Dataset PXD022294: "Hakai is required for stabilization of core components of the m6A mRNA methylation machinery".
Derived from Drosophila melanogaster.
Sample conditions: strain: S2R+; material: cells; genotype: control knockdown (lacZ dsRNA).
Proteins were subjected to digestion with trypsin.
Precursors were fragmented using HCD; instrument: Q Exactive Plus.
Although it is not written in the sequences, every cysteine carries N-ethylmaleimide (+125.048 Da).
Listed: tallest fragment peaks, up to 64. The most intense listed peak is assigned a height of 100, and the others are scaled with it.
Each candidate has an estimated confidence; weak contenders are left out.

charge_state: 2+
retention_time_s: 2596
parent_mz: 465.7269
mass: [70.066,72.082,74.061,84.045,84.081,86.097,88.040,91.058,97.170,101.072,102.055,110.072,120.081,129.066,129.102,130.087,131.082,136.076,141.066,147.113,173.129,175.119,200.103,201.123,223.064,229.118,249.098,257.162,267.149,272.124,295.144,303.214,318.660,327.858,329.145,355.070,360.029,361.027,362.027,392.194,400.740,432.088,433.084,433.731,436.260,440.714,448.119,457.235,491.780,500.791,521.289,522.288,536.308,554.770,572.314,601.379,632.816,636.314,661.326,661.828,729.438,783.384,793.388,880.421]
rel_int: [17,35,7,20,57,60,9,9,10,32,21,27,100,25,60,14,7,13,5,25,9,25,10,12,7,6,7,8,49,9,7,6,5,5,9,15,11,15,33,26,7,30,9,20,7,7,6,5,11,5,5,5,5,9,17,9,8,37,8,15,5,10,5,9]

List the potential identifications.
{"FFDAM(ox)KR": "98%"}

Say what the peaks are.
84.08: immonium K-NH3; 88.04: immonium D; 120.08: immonium F; 175.12: y_1; 267.15: a_2; 295.14: b_2; 303.21: y_2; 318.66: y_5^2; 392.19: y_6^2; 433.73: parent-CH4SO^2; 521.29: y_4; 572.31: y_5-CH4SO; 636.31: y_5; 783.38: y_6

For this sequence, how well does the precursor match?
Since the calculated m/z is 465.7287, the error works out to -3.9 ppm.

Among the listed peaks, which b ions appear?
b2.

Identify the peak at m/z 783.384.
The peak at m/z 783.384 is the ion y_6, which here means the last 6 residues (FDAMKR), charge 1+.